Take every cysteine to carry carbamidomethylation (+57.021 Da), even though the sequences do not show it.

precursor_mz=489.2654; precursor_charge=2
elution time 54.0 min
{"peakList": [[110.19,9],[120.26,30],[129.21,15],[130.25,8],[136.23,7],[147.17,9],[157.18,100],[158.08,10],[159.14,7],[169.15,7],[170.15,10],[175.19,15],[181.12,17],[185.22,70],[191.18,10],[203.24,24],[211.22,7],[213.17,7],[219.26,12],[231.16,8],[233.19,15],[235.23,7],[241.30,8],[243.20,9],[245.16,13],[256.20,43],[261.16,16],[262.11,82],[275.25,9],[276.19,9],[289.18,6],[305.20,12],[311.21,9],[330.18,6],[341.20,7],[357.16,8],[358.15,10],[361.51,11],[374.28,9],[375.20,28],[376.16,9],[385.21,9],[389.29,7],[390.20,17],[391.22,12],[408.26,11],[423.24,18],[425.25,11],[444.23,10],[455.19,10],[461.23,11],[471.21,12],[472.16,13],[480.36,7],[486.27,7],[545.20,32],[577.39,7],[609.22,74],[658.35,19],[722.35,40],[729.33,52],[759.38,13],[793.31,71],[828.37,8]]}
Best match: ALALWM[+15.9949]TR
Conf.: near certain, 99%
Modified residues: oxidation on M6
Calculated monoisotopic mass: 976.5164 Da
Mass error: -0.2 ppm
Bonds covered: 6 of 7
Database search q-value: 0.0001
Neutral mass: 976.516 Da
Stretches of unproven order: A1-L2
Fragment annotation: 157.18 -> a2 | 609.22 -> y4 | 793.31 -> y6 | 185.22 -> b2 | 256.20 -> b3 | 722.35 -> y5 | 423.24 -> y3 | 175.19 -> y1 | 305.20 -> y4++ | 276.19 -> y2 | 159.14 -> imm(W) | 341.20 -> a4 | 480.36 -> precursor-H2O++

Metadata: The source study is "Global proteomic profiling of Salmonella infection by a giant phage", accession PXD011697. Organism(s): Salmonella phage SPN3US. Recorded for this sample: material: cells; medium: M9CA medium with glucose. The digest was prepared with trypsin. Instrument = Orbitrap Fusion Lumos. Low-resolution MS/MS; allow 0.5 m/z on fragment masses.